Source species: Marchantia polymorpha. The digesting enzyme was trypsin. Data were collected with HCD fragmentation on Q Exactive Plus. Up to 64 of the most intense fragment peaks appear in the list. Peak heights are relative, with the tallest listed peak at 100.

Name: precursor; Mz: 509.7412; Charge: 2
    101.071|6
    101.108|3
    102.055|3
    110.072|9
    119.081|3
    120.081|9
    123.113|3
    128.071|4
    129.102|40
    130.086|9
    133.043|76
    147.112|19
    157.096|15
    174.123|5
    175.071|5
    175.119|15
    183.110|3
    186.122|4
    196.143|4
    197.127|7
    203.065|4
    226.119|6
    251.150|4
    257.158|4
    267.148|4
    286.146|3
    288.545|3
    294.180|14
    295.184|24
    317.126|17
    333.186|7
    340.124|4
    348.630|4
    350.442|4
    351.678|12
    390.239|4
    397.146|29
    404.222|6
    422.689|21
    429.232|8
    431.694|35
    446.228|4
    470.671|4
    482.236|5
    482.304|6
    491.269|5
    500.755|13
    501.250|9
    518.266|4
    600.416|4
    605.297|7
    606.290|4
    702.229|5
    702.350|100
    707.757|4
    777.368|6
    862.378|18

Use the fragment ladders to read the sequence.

The 2+ precursor at m/z 509.7412 corresponds to a neutral mass of 1017.468 Da.

Starting from water plus a proton (19.018), the y series reads from the C-terminus:
y1 175.119: +156.101 = R
y3 333.186: +158.067 = possibly A + S, or G + T
y4 404.222: +71.036 = A
y5 518.266: +114.044 = N
y6 605.297: +87.031 = S
y7 702.350: +97.053 = P
y8 862.378: +160.028 = C(+57.02)
Difference between MH+ and the last y ion: 156.10 = possibly R, or G + V

Stepping through the b ions from the N-terminus, beginning from a proton (1.007):
b ion 157.096: +156.089 = possibly R, or G + V
b ion 317.126: +160.030 = C(+57.02)

From these steps alone: [gap 156.089]C(cam)PSNA[gap 158.067]R.

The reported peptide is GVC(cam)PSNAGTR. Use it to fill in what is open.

- GV: calculated 156.090, observed 156.089
- GT: calculated 158.069, observed 158.067
The whole peptide comes to 1017.466 Da, against 1017.468 measured.

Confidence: very strong
Ions assigned: y1 175.119 | y3 333.186 | y4 404.222 | y5 518.266 | y6 605.297 | y7 702.350 | y7(2+) 351.678 | y8 862.378 | y8(2+) 431.694 | b2 157.096 | b3 317.126 | y8-18(2+) 422.689 | a2 129.102 | imm(C(cam)) 133.043